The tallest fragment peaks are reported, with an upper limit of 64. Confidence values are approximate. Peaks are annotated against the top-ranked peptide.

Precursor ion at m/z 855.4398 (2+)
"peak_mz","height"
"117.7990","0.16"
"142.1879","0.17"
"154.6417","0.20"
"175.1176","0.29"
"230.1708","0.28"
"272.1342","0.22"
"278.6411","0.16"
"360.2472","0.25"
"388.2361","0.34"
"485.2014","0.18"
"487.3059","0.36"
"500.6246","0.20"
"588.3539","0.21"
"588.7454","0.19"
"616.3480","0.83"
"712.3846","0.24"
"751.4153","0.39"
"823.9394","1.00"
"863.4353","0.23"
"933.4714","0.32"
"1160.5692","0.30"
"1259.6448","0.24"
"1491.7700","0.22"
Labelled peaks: y1 at 175.1176; whole tag at 230.1708; y2-17 at 272.1342; a2 at 360.2472; b2 at 388.2361; b3 at 487.3059; a4 at 588.3539; b4 at 616.3480
Suggested sequence: [TMT6plex]-GTVEYM[Oxidation]APEVVNR 0.35
Observed mass: 1708.865 Da

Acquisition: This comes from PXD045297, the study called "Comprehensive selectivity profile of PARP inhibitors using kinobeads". The sample was prepared from Homo sapiens. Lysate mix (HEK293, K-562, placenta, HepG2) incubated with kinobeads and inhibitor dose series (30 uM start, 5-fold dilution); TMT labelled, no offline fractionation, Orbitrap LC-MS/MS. Recorded for this sample: material: lysate mix of HEK293, K-562, HepG2 cells and placenta; method: kinobeads pull-down, TMT labelled. The protease used was trypsin.